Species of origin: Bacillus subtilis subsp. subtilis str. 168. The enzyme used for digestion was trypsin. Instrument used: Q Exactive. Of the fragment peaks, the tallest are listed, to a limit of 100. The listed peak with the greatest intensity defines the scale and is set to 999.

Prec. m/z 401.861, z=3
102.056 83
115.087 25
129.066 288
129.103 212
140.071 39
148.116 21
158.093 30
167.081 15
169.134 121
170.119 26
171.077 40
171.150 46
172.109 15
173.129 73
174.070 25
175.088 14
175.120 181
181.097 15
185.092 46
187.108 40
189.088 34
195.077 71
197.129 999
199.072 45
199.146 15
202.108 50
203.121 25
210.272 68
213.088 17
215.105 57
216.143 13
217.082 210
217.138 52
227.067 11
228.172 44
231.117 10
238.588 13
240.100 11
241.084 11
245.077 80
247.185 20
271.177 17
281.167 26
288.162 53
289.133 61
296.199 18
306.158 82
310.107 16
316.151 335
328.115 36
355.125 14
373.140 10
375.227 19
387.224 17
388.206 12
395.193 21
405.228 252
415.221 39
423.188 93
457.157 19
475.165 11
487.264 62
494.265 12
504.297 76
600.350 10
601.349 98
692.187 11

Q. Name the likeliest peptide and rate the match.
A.
1. ETDEQPVVMR, 0.99

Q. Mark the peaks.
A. 102.06 [a1]; 158.09 [y1-NH3]; 175.12 [y1]; 203.12 [y3^2]; 213.09 [b2-H2O]; 289.13 [y2-NH3]; 296.20 [PVV internal]; 306.16 [y2]; 328.12 [b3-H2O]; 388.21 [y3-NH3]; 405.23 [y3]; 457.16 [b4-H2O]; 475.17 [b4]; 487.26 [y4-NH3]; 504.30 [y4]; 601.35 [y5]

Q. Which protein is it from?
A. Glutamine--fructose-6-phosphate aminotransferase [isomerizing] (glmS, P0CI73), residues 255 to 264.

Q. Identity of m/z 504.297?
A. Ion y4 is the peak at m/z 504.297: the last 4 residues (VVMR), charge 1+.